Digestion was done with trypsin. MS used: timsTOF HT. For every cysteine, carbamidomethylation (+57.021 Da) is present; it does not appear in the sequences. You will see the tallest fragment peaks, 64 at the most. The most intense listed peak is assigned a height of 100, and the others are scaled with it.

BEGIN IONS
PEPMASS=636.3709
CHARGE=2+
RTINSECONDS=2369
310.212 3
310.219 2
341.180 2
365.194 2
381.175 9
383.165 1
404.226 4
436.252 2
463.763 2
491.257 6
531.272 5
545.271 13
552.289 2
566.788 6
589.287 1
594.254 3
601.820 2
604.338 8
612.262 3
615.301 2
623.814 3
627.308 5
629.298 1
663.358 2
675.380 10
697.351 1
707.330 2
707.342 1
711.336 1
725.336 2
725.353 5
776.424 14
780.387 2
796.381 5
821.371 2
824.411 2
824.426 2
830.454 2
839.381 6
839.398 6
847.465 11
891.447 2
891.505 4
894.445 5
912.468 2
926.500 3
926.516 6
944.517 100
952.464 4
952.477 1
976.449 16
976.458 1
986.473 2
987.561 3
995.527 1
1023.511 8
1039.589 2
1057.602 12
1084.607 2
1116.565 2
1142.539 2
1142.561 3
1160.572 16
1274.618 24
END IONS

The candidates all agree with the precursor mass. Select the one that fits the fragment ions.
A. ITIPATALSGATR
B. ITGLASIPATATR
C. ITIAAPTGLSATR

Option A, ITIPATALSGATR.

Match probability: 0.99
Fragment assignments: [(310.212, "b3-H2O"), (341.180, "PATA internal"), (404.226, "y4"), (491.257, "y5"), (604.338, "y6"), (675.380, "y7"), (776.424, "y8"), (847.465, "y9"), (926.500, "y10-H2O"), (944.517, "y10"), (1039.589, "y11-H2O"), (1057.602, "y11")]